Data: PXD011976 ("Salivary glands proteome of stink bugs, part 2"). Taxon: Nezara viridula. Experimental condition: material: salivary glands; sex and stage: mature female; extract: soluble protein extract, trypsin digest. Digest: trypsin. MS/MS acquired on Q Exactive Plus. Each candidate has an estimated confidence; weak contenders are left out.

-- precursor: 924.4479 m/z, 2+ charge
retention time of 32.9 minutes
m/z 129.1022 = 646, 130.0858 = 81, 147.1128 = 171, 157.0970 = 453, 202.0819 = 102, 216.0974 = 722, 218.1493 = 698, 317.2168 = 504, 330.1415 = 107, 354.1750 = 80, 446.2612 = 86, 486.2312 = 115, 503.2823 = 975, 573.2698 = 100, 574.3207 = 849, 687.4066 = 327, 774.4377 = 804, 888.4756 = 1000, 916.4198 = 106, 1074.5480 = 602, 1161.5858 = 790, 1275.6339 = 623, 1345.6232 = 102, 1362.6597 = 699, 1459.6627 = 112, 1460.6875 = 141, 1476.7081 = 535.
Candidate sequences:
- GVSQNSNSWNSLAGEVAK | very strong, 99%
Elemental formula: C77H122N24O29
Error: +0.2 ppm
Cleavages seen: 15 of 17
Species: Nezara viridula
Order not shown by the fragments: G1-V2, S3-Q4
What each peak is: 147.1128 y(1), 218.1493 y(2), 317.2168 y(3), 446.2612 y(4), 503.2823 y(5), 574.3207 y(6), 687.4066 y(7), 774.4377 y(8), 888.4756 y(9), 1074.5480 y(10), 1161.5858 y(11), 1275.6339 y(12), 1362.6597 y(13), 1476.7081 y(14), 157.0970 b(2), 486.2312 b(5), 573.2698 b(6), 1345.6232 b(13), 130.0858 y(1)-NH3, 1459.6627 y(14)-NH3, 354.1750 b(4)-H2O, 129.1022 a(2), 202.0819 int. NS, 216.0974 int. SQ, 330.1415 int. SQN